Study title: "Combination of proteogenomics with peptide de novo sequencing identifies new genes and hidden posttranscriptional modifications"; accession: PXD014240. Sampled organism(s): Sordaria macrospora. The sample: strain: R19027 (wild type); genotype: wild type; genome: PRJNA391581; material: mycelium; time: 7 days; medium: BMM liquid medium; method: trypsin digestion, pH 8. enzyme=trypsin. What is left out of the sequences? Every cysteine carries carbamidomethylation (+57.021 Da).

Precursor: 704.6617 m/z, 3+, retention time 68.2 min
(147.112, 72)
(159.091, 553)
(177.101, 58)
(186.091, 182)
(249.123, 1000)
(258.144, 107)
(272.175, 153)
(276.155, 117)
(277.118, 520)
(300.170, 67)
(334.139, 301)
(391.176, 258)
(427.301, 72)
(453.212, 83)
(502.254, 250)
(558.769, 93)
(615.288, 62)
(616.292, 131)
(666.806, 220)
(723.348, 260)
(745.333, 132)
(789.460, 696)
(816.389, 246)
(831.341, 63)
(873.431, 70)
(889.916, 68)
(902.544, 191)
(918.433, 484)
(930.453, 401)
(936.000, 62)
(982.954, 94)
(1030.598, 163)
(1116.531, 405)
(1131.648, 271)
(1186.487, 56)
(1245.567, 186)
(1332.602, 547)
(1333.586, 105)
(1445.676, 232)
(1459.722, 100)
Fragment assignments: 147.112 is y1; 159.091 is Imm-W; 249.123 is a2; 258.144 is y2-18; 272.175 is internal WL-28; 276.155 is y2; 277.118 is b2; 300.170 is internal WL; 334.139 is b3; 391.176 is internal GFW; 502.254 is y4; 558.769 is y9(2+); 616.292 is y5; 666.806 is y11(2+); 723.348 is y12(2+); 745.333 is y6; 816.389 is y13(2+); 873.431 is y7; 889.916 is y14(2+); 918.433 is y15(2+); 930.453 is y8; 982.954 is y16(2+); 1116.531 is y9; 1245.567 is y10; 1332.602 is y11; 1445.676 is y12
Interpretation: FEGFWLSEWGKENPEEK
Certainty: 0.99
Chemical formula: C99H134N22O30; Calculated monoisotopic mass: 2110.9636 Da; Mass error: -0.2 ppm; Bonds covered: 15 of 16; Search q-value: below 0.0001; Organism: Sordaria macrospora; Precursor neutral mass: 2110.963 Da; Order not shown by the fragments: P14-E15
Probably mixed in: NYTQLPAIVSFR [z=2] - 789.460 is y7; 902.544 is y8; 1030.598 is y9; 1131.648 is y10